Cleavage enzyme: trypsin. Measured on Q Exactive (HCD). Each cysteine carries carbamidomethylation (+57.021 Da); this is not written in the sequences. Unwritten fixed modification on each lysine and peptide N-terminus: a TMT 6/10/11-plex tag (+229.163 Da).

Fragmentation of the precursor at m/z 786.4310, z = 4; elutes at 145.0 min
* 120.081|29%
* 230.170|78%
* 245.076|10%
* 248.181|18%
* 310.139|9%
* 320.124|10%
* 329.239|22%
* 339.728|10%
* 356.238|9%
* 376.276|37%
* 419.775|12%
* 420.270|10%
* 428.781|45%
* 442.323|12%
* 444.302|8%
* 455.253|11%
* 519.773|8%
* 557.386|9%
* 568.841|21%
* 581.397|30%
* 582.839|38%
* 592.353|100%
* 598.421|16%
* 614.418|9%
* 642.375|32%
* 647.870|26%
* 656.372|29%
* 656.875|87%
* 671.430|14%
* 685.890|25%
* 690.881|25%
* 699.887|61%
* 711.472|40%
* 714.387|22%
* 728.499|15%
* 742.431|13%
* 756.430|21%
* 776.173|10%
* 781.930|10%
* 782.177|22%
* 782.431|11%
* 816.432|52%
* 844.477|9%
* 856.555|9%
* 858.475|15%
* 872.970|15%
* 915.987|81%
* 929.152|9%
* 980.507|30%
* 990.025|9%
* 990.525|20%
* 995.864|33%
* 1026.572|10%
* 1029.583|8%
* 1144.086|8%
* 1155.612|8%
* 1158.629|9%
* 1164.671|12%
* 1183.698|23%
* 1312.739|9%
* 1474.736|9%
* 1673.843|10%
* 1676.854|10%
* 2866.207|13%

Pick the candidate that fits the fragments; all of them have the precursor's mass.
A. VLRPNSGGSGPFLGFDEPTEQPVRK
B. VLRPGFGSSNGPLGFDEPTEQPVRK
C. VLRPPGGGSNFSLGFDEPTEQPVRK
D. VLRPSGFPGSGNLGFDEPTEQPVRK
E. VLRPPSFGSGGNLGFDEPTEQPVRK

(C)
Totals of matched b and y ions: 20 for A, 20 for B, 24 for C, 21 for D and 20 for E.

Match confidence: 0.99
Interpreted peaks: F immonium = 120.081, whole tag = 230.170, DE internal = 245.076, GFD internal = 320.124, b(1) = 329.239, b(4)-NH3++ = 339.728, y(4)-NH3++ = 356.238, y(1) = 376.276, y(5)-NH3++ = 420.270, y(5)++ = 428.781, b(2) = 442.323, b(3)-NH3 = 581.397, b(10)++ = 582.839, y(8)++ = 592.353, b(3) = 598.421, y(3)-NH3 = 614.418, b(11)++ = 656.372, y(9)++ = 656.875, b(12)-H2O++ = 690.881, b(12)++ = 699.887, y(4)-NH3 = 711.472, y(10)++ = 714.387, y(4) = 728.499, b(13)++ = 756.430, precursor-H2O++++ = 781.930, precursor-NH3++++ = 782.177, precursor-NH3++++ isotope = 782.431, y(12)++ = 816.432, y(5) = 856.555, b(15)++ = 858.475, y(13)++ = 872.970, b(16)++ = 915.987, b(17)++ = 980.507, y(15)++ = 990.025, y(15)++ isotope = 990.525, b(20)++ = 1144.086, b(10) = 1164.671, y(8) = 1183.698, y(9) = 1312.739